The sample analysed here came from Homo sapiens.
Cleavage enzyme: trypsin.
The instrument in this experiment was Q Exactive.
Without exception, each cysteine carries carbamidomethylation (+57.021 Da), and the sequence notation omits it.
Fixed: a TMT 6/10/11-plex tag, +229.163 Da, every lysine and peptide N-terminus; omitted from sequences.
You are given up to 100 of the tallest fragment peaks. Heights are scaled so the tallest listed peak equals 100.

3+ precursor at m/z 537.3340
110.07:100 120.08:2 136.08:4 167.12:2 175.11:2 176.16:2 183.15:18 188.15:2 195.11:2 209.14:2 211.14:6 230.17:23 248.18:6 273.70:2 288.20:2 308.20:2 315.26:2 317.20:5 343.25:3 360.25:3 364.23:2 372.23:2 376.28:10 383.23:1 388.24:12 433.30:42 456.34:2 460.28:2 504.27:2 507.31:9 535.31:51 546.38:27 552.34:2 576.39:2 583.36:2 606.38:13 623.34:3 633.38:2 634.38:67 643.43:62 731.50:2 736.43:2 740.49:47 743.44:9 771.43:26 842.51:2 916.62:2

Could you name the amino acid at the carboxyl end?
That is lysine (K).

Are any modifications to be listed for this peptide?
No, nothing to report.

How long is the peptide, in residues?
11 residues in total.

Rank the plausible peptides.
SAFVHVPPLGK
Reliability: almost certain, 99%
Could also be: none close

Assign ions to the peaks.
376.28 (y1), 433.30 (y2), 546.38 (y3), 273.70 (y3++), 643.43 (y4), 740.49 (y5), 317.20 (b1), 388.24 (b2), 535.31 (b3), 634.38 (b4), 771.43 (b5), 360.25 (a2), 507.31 (a3), 606.38 (a4), 743.44 (a5), 167.12 (PP-CO internal), 183.15 (PL-CO internal), 195.11 (PP internal), 211.14 (PL internal), 308.20 (PPL internal), 110.07 (immonium H), 120.08 (immonium F), 230.17 (cleaved tag)

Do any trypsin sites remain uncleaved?
No missed cleavages.

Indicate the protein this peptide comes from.
Pyroglutamyl-peptidase 1 (PGPEP1, Q9NXJ5), residues 164 to 174.

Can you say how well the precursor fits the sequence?
Error in ppm: +2.7 (calculated m/z 537.3325).

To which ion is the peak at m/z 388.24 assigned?
m/z 388.24 is b2: the first 2 residues (SA), charge 1+.